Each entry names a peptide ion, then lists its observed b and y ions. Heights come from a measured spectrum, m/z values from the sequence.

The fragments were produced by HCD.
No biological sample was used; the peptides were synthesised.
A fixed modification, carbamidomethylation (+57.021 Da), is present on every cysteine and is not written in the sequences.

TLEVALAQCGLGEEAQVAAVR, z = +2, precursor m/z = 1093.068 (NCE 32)
175.119 = 374 = y1 | 215.139 = 518 = b2 |
274.187 = 191 = y2 | 344.182 = 827 = b3 |
345.224 = 330 = y3 | 416.262 = 561 = y4 |
443.250 = 317 = b4 | 514.287 = 500 = b5 |
515.330 = 243 = y5 | 627.371 = 215 = b6 |
643.389 = 172 = y6 | 698.408 = 162 = b7 |
714.426 = 361 = y7 | 744.367 = 31 = y14²⁺ |
826.467 = 67 = b8 | 843.468 = 317 = y8 |
972.511 = 189 = y9 | 986.498 = 44 = b9 |
1029.532 = 999 = y10 | 1043.519 = 26 = b10 |
1142.616 = 155 = y11 | 1156.603 = 12 = b11 |
1199.638 = 757 = y12 | 1342.667 = 71 = b13 |
1359.669 = 788 = y13 | 1471.710 = 188 = b14 |
1487.727 = 628 = y14 | 1542.747 = 30 = b15 |
1558.764 = 789 = y15 | 1671.848 = 276 = y16 |
1742.885 = 190 = y17 | 1841.954 = 19 = y18 |
1970.996 = 9 = y19

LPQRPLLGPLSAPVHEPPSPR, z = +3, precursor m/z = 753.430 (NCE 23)
175.119 = 62 = y1 | 211.144 = 63 = b2 |
272.172 = 44 = y2 | 410.209 = 318 = y7²⁺ |
486.803 = 110 = b9²⁺ | 508.270 = 785 = y9²⁺ |
543.345 = 114 = b10²⁺ | 543.788 = 132 = y10²⁺ |
553.309 = 999 = y5 | 586.861 = 182 = b11²⁺ |
587.304 = 123 = y11²⁺ | 622.380 = 280 = b12²⁺ |
682.352 = 251 = y6 | 705.441 = 44 = b6 |
720.440 = 93 = b14²⁺ | 788.970 = 284 = b15²⁺ |
818.525 = 61 = b7 | 819.411 = 217 = y7 |
853.491 = 904 = b16²⁺ | 875.546 = 103 = b8 |
882.494 = 67 = y17²⁺ | 918.479 = 92 = y8 |
994.060 = 43 = b19²⁺ | 1015.532 = 662 = y9 |
1085.683 = 71 = b10 | 1172.715 = 53 = b11 |
1243.752 = 332 = b12 | 1439.873 = 57 = b14

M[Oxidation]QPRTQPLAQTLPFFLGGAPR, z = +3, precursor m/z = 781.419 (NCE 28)
175.119 = 5 = y1 | 272.172 = 30 = y2 |
276.101 = 59 = b2 | 343.209 = 16 = y3 |
373.154 = 6 = b3 | 379.684 = 45 = b6²⁺ |
400.230 = 29 = y4 | 428.211 = 69 = b7²⁺ |
457.252 = 121 = y5 | 481.266 = 217 = y9²⁺ |
484.753 = 102 = b8²⁺ | 520.271 = 143 = b9²⁺ |
537.808 = 30 = y10²⁺ | 570.336 = 67 = y6 |
584.301 = 143 = b10²⁺ | 630.303 = 6 = b5 |
634.824 = 259 = b11²⁺ | 691.366 = 51 = b12²⁺ |
717.404 = 92 = y7 | 739.893 = 10 = b13²⁺ |
758.361 = 145 = b6 | 792.948 = 8 = y15²⁺ |
864.473 = 44 = y8 | 961.525 = 999 = y9 |
968.498 = 96 = b8 | 1034.078 = 21 = y19²⁺ |
1039.535 = 119 = b9 | 1074.609 = 63 = y10 |
1167.594 = 19 = b10 | 1175.657 = 65 = y11 |
1268.642 = 20 = b11 | 1303.716 = 32 = y12 |
1374.753 = 22 = y13 | 1381.726 = 83 = b12

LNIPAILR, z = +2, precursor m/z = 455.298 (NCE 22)
175.119 = 10 = y1 | 228.134 = 706 = b2 |
285.192 = 79 = y5²⁺ | 288.203 = 9 = y2 |
341.218 = 172 = b3 | 341.734 = 68 = y6²⁺ |
401.287 = 9 = y3 | 438.271 = 4 = b4 |
472.324 = 57 = y4 | 509.308 = 2 = b5 |
569.377 = 999 = y5 | 622.392 = 2 = b6 |
682.461 = 164 = y6 | 735.476 = 2 = b7 |
796.504 = 44 = y7

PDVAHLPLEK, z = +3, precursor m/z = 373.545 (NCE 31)
147.113 = 330 = y1 | 213.087 = 169 = b2 |
243.650 = 292 = y4²⁺ | 260.629 = 744 = b5²⁺ |
276.155 = 432 = y2 | 300.192 = 28 = y5²⁺ |
312.155 = 241 = b3 | 317.171 = 136 = b6²⁺ |
365.698 = 108 = b7²⁺ | 368.721 = 172 = y6²⁺ |
383.193 = 295 = b4 | 389.239 = 217 = y3 |
404.240 = 178 = y7²⁺ | 422.240 = 27 = b8²⁺ |
453.774 = 42 = y8²⁺ | 486.292 = 999 = y4 |
511.287 = 161 = y9²⁺ | 520.251 = 849 = b5 |
599.376 = 162 = y5 | 633.336 = 214 = b6 |
736.435 = 72 = y6 | 807.472 = 76 = y7

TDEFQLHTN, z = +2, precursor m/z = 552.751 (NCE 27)
133.061 = 68 = y1 | 217.082 = 999 = b2 |
234.108 = 129 = y2 | 306.659 = 18 = y5²⁺ |
346.124 = 470 = b3 | 371.167 = 374 = y3 |
380.193 = 42 = y6²⁺ | 436.201 = 29 = b7²⁺ |
444.714 = 25 = y7²⁺ | 484.251 = 325 = y4 |
486.725 = 32 = b8²⁺ | 493.193 = 100 = b4 |
502.228 = 36 = y8²⁺ | 612.310 = 366 = y5 |
621.251 = 62 = b5 | 734.336 = 27 = b6 |
759.378 = 639 = y6 | 871.394 = 151 = b7 |
888.421 = 558 = y7 | 972.442 = 30 = b8 |
1003.448 = 163 = y8